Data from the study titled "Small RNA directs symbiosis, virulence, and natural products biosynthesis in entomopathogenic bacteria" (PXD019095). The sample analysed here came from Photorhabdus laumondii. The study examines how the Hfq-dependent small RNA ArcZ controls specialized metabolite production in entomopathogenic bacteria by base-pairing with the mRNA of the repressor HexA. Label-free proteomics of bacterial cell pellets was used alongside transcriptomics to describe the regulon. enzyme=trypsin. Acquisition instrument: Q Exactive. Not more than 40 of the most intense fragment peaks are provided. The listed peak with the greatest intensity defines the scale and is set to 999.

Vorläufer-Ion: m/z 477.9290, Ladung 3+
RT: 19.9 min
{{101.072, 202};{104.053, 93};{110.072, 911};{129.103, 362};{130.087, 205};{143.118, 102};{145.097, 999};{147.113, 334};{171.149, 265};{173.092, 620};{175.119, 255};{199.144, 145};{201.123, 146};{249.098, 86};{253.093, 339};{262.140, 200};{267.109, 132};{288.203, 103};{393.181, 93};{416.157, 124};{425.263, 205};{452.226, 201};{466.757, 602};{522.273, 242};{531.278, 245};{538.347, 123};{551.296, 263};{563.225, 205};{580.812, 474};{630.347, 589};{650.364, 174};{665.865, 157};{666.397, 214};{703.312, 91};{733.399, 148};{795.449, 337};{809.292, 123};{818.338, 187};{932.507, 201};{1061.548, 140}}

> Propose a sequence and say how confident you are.
  TAVVEHEQIHLR - 0.99

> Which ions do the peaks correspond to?
175.119 is y1; 288.203 is y2; 425.263 is y3; 538.347 is y4; 795.449 is y6; 932.507 is y7; 466.757 is y7^2+; 1061.548 is y8; 531.278 is y8^2+; 580.812 is y9^2+; 630.347 is y10^2+; 665.865 is y11^2+; 173.092 is b2; 522.273 is y8-H2O^2+; 145.097 is a2; 171.149 is int VV-CO; 199.144 is int VV; 249.098 is int EH-H2O; 267.109 is int EH; 101.072 is imm Q; 110.072 is imm H
Probably co-isolated: HDYFMDK/2 at m/z 478.20, with 147.113 is y1; 253.093 is b2; 262.140 is y2; 393.181 is y3; 416.157 is b3; 563.225 is b4; 703.312 is y5; 809.292 is b6; 818.338 is y6